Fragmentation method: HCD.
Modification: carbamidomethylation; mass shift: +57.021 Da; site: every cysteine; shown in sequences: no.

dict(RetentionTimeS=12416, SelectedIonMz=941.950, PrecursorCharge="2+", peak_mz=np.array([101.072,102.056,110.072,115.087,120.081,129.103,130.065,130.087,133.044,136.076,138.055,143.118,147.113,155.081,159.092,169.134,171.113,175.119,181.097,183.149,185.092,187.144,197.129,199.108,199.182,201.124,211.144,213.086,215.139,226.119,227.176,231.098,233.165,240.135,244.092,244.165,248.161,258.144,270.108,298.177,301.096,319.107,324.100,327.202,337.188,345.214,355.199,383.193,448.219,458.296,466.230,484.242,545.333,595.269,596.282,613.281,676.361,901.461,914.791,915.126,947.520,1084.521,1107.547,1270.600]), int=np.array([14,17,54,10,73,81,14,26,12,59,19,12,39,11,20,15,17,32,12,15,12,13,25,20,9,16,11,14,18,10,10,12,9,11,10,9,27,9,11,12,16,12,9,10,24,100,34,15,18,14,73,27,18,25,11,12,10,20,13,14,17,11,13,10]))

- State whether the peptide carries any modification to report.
  Yes, it is modified: cyclisation to pyroglutamate on the N-terminus.

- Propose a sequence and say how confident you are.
  [Gln->pyro-Glu]-QGTLTEYCGTLMSLPTK
Confidence in the match: strong

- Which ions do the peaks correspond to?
  m/z 147.113: y1
m/z 248.161: y2
m/z 345.214: y3
m/z 458.296: y4
m/z 545.333: y5
m/z 676.361: y6
m/z 947.520: y9
m/z 1107.547: y10
m/z 1270.600: y11
m/z 270.108: b3
m/z 383.193: b4
m/z 484.242: b5
m/z 613.281: b6
m/z 129.103: y1-H2O
m/z 130.087: y1-NH3
m/z 327.202: y3-H2O
m/z 466.230: b5-H2O
m/z 595.269: b6-H2O
m/z 355.199: a4
m/z 298.177: internal SLP
m/z 301.096: internal CGT-H2O
m/z 319.107: internal CGT
m/z 101.072: imm Q
m/z 102.056: imm E
m/z 133.044: imm C(cam)
m/z 136.076: imm Y